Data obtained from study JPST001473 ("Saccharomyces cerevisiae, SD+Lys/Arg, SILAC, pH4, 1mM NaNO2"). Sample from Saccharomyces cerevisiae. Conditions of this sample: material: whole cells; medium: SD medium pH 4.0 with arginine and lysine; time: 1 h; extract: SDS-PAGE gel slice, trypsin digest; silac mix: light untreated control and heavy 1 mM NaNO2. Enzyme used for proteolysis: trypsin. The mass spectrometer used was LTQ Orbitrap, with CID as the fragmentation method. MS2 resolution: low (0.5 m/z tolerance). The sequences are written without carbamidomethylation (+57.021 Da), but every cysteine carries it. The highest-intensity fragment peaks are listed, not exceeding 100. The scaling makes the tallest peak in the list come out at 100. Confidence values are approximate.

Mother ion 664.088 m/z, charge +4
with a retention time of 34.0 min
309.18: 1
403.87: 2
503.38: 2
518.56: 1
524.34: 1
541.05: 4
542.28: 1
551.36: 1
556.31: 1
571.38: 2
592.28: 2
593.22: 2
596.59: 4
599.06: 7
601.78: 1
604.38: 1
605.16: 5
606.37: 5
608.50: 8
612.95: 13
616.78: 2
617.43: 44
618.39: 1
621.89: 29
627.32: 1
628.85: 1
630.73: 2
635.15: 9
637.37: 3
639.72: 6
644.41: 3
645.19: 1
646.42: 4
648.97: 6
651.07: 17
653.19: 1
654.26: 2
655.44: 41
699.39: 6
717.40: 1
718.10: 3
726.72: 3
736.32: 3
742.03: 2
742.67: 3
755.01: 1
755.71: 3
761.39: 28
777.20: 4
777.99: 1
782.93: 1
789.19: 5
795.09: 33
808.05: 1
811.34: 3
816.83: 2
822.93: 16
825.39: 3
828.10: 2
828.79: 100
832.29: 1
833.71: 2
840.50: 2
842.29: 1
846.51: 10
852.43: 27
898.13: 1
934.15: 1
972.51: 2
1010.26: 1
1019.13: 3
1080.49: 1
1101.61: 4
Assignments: {"617.43": "y5", "618.39": "y5 M+1", "761.39": "y19³⁺", "777.20": "y13²⁺", "795.09": "y20³⁺", "828.79": "y21³⁺", "833.71": "y14²⁺", "846.51": "y7", "852.43": "y22³⁺", "1019.13": "b18²⁺", "1101.61": "b10"}
Shortlist: {"VATTGEWDKLTQDKSFNDNSKIR": "confident"}
Elemental formula: C114H181N33O40
Theoretical neutral mass: 2652.3144 Da
Intensity explained: 49%
Bond coverage: 8 of 22
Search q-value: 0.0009
Species: Saccharomyces cerevisiae
Precursor neutral mass: 2652.323 Da
Order taken from the database: G5-K9, T11-F16, N17-D18, N19-R23